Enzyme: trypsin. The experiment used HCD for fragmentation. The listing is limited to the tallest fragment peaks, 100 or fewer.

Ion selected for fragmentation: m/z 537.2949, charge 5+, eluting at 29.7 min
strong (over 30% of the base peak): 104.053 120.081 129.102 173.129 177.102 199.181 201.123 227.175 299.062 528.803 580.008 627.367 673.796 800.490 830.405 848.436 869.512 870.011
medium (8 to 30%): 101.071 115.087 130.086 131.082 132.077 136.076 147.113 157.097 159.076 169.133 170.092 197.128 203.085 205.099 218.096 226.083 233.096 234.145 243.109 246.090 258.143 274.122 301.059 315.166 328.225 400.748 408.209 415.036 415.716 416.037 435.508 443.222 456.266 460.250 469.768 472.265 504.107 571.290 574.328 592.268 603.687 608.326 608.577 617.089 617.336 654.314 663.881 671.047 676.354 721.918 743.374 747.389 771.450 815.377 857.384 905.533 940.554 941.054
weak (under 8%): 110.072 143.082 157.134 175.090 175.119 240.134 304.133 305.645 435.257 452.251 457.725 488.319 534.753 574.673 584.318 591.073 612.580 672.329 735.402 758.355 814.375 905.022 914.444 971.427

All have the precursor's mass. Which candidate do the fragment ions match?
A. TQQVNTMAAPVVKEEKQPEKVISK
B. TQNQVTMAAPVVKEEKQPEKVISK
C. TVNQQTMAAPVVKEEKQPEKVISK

C

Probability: 99%
Ions assigned: 173.129 = a2, 580.008 = y15(3+), 129.102 = y1-18, 870.011 = y15(2+) isotope, 627.367 = y17(3+), 869.512 = y15(2+), 104.053 = imm M, 800.490 = y7, 201.123 = b2, 676.354 = b13-17(2+), 101.071 = imm Q, 603.687 = y16(3+), 941.054 = y17(2+) isotope, 771.450 = y13(2+), 147.113 = y1, 671.047 = y18(3+), 234.145 = y2, 400.748 = y7(2+), 940.554 = y17(2+), 130.086 = y1-17, 443.222 = b4, 654.314 = b6-18, 721.918 = y12(2+), 315.166 = b3, 571.290 = b5, 274.122 = int MAA, 857.384 = b8-17, 456.266 = y8-17(2+), 672.329 = b6, 304.133 = int TMA, 905.022 = y16(2+), 240.134 = int AAP